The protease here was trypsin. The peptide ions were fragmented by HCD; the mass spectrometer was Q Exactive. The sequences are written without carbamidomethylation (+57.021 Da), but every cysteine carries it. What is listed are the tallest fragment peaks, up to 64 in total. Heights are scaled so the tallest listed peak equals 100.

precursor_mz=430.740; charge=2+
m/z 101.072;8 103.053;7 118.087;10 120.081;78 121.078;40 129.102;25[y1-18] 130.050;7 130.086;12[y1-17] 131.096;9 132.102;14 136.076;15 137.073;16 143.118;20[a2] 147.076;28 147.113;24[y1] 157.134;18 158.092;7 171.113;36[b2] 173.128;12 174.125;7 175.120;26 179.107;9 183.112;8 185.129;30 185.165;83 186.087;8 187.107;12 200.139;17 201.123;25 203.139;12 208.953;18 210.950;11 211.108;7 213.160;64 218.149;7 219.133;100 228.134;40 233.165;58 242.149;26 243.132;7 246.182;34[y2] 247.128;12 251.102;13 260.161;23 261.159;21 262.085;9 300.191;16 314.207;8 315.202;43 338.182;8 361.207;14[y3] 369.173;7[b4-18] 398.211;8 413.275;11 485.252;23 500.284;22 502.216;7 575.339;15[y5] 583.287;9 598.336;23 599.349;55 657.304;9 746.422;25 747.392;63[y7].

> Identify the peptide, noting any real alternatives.
1. IGDTIDVK (confident)

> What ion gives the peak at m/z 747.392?
m/z 747.392, ion y7, the last 7 residues (GDTIDVK), charge 1+.

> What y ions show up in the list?
y1, y2, y3, y5 and y7.

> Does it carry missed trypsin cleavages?
Zero missed sites.